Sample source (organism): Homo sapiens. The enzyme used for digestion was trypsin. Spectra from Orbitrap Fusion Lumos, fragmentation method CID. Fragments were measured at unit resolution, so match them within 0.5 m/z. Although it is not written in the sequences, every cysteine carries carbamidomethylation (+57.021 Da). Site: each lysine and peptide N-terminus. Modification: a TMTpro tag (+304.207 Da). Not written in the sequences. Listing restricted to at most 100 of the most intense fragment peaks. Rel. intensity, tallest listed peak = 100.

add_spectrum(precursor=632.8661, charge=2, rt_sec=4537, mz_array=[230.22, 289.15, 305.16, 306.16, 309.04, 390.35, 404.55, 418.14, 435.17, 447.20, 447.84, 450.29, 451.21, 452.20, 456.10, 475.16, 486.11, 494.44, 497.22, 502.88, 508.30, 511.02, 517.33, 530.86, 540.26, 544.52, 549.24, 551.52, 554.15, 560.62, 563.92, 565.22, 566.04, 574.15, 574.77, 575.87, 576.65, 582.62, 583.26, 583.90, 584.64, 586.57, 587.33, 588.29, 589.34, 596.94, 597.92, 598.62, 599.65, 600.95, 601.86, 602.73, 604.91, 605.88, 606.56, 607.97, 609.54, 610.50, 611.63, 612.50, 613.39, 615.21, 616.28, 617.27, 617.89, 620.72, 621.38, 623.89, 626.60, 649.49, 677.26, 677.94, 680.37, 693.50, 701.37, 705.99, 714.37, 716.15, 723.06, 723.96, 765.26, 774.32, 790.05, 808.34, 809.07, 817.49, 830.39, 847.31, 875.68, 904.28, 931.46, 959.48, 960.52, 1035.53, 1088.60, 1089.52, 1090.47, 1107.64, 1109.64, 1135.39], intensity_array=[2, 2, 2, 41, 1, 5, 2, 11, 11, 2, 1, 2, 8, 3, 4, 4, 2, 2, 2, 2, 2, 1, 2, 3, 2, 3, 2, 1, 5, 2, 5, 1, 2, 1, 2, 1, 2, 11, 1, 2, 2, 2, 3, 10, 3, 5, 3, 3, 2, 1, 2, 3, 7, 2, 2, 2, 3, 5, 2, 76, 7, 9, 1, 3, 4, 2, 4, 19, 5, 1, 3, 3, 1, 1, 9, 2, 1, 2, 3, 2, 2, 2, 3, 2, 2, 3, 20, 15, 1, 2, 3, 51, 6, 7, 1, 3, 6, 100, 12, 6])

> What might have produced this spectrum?
LGLLEEMR - 99%

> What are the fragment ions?
  306.16 y2
  418.14 b1
  435.17 y3
  447.20 a2
  475.16 b2
  588.29 b3
  589.34 b3+i
  623.89 prec-H2O^2
  677.26 y5
  701.37 b4
  830.39 b5
  847.31 y7
  931.46 a6
  959.48 b6
  960.52 b6+i
  1090.47 b7

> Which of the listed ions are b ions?
b1, b2, b3, b4, b5, b6 and b7.

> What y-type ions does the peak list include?
y2, y3, y5 and y7.

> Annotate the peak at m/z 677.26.
Identity of m/z 677.26: y5 - the last 5 residues (LEEMR), charge 1+.

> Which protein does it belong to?
Myosin-2 (MYH2, Q9UKX2), residues 776 to 783 (not unique: other genes encoding it, 5).